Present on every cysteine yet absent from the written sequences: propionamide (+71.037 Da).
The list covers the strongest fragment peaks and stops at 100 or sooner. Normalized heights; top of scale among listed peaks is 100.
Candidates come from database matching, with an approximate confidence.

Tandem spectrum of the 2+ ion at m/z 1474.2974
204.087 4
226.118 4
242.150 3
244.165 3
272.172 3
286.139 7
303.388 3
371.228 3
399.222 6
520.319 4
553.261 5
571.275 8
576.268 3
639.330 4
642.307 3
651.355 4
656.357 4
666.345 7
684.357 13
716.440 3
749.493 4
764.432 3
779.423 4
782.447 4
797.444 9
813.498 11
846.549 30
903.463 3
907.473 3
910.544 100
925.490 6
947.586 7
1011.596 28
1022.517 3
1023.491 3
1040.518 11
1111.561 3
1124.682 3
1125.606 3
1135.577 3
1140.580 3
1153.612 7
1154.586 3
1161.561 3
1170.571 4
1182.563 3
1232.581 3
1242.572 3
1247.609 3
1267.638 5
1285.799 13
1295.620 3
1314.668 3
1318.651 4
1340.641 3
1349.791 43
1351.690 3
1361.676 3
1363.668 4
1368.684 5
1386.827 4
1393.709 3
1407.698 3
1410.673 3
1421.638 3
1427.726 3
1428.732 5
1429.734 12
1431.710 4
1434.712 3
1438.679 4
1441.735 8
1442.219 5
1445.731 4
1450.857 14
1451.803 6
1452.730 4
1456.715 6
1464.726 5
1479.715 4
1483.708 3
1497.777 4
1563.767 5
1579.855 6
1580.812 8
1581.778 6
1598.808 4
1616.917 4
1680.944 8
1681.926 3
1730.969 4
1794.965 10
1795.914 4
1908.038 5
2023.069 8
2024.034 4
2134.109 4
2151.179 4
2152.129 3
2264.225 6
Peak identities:
226.118,int PQ
242.150,int LQ
286.139,b3
371.228,a4
399.222,b4
520.319,y4
553.261,b6-H2O
571.275,b6
651.355,int PPPVM(ox)I
666.345,b7-H2O
684.357,b7
716.440,y6
749.493,y7-CH4SO
779.423,b8-H2O
797.444,b8
813.498,y7
846.549,y8-CH4SO
907.473,b9-H2O
910.544,y8
925.490,b9
1011.596,y9
1022.517,b10-H2O
1023.491,b10-NH3
1040.518,b10
1124.682,y10
1135.577,b11-H2O
1153.612,b11
1267.638,b12
1285.799,y12-CH4SO
1349.791,y12
1351.690,b13-NH3
1368.684,b13
1450.857,y13
1479.715,b14-H2O
1579.855,y14
1581.778,b15-NH3
1598.808,b15
1680.944,y15
1730.969,y16-CH4SO
1794.965,y16
1908.038,y17
2023.069,y18
2134.109,y19-NH3
2151.179,y19
2264.225,y20
Leading candidate: DGLLGDILQDLNTETPQITPPPVM(ox)ILK (prob. 99%)
Share of listed intensity explained: 67%
Bonds covered: 18 of 26
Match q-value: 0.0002
Species: Homo sapiens

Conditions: The sample was taken from Homo sapiens. Sample conditions: material: anti-Flag immunoprecipitate from whole-cell lysate; extract: Flag affinity pull-down, SDS-PAGE gel bands. Proteins were subjected to digestion with trypsin. Acquired on Q Exactive HF with HCD.